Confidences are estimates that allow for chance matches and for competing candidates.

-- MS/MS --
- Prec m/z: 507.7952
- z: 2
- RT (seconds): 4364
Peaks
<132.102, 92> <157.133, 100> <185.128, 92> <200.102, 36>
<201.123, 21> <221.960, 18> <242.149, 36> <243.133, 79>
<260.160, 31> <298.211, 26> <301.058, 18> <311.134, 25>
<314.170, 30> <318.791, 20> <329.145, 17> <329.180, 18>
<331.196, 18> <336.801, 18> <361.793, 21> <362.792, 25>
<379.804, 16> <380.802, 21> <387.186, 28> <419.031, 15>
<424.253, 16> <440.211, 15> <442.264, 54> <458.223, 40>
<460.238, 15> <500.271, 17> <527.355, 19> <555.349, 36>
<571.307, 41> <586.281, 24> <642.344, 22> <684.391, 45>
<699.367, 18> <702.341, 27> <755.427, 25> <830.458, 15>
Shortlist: {"ALISGIEAQL": 0.99}
Mods: none | Formula: C45H79N11O15 | Theoretical neutral mass: 1013.5757 Da | Precursor mass error: +0.1 ppm | Matched intensity: 70% | Bond coverage: 7 of 9 | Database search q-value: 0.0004 | Protein: Keratin, type I cytoskeletal 19 (KRT19, P08727) | Protein positions: 340-349 | Neutral mass: 1013.576 Da
Interpreted peaks:
y1: 132.102
a2: 157.133
b2: 185.128
internal AQ: 200.102
internal IS: 201.123
y2-H2O: 242.149
y2-NH3: 243.133
y2: 260.160
b3: 298.211
internal EAQ-H2O: 311.134
y3-NH3: 314.170
internal EAQ: 329.145
y3: 331.196
internal SGIE: 387.186
b5-H2O: 424.253
b5: 442.264
y4: 460.238
a6: 527.355
b6: 555.349
b7: 684.391
y7-H2O: 699.367
b8: 755.427
y8: 830.458

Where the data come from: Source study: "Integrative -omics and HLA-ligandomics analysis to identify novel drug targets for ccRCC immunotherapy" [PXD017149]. The sample originates from Homo sapiens. Experimental condition: material: tumor tissue; clinical group: clear cell renal cell carcinoma; extract: HLA class I peptides (W6/32 immunoprecipitation). Enzyme: none (no digestion step). Measured on LTQ Orbitrap (HCD).